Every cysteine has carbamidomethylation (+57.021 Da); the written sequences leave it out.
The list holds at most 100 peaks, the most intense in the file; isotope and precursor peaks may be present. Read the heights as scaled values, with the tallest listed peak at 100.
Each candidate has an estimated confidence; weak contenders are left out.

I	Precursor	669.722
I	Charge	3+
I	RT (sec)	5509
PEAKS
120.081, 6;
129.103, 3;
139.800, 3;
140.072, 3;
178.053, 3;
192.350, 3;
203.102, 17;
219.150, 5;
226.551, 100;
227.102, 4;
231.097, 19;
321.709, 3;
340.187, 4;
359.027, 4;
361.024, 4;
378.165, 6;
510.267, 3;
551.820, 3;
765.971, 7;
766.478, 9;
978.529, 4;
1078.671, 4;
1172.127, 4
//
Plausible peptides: {"TEFVPEIIHSTLPLALVK": "tentative"}
Precursor neutral mass: 2006.144 Da
Fragment annotation:
  1078.671 y10
  765.971 y14++
  231.097 b2
  378.165 b3
  129.103 y1-H2O
  203.102 a2
  340.187 int. PEI
  120.081 F immonium
  766.478 y14++ M+1

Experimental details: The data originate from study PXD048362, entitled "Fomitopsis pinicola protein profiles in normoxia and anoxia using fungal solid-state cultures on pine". The biological source of the sample is Fomitopsis pinicola. Peptides were produced with trypsin as the protease. These spectra were measured on Orbitrap Exploris 480.